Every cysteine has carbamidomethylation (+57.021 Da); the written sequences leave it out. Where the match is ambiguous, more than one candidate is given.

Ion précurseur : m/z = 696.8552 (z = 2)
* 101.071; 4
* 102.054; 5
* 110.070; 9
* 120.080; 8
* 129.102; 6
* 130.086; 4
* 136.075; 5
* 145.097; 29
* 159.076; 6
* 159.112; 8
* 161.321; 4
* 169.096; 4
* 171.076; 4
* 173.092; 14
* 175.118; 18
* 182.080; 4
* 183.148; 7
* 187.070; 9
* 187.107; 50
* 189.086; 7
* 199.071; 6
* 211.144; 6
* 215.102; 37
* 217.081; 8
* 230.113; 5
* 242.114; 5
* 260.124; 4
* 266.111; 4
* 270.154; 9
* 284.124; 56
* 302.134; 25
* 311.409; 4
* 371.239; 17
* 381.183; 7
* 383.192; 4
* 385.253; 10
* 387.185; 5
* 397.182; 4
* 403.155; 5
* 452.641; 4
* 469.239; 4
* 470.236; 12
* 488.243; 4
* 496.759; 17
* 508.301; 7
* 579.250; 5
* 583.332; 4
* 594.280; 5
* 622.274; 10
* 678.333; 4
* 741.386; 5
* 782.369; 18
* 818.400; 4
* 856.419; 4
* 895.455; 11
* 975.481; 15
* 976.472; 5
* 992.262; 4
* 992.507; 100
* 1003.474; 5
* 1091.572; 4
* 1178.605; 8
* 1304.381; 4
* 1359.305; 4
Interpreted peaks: {"Imm-H": 110.070, "y1": 175.118, "int. PL-CO": 183.148, "a2": 187.107, "int. PL": 211.144, "b2": 215.102, "b3-H2O": 284.124, "b3": 302.134, "y3": 371.239, "b4-H2O": 383.192, "y8-NH3(2+)": 488.243, "y8(2+)": 496.759, "y4": 508.301, "int. PLCNH": 622.274, "y6": 782.369, "y7": 895.455, "y8-NH3": 975.481, "y8": 992.507, "y9": 1091.572, "y10": 1178.605}
Best candidate: DVSVPLCNHPVR
How sure: very strong, 99%
Modifications: only the fixed ones | Monoisotopic mass: 1391.6980 Da | Share of listed intensity explained: 61% | Backbone bonds with an ion: 8 of 11 | Order taken from the database: D1-V2, C7-N8, P10-V11

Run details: Experimental condition: run type: standard. Spectra were acquired by HCD fragmentation. Origin: chemical peptide synthesis.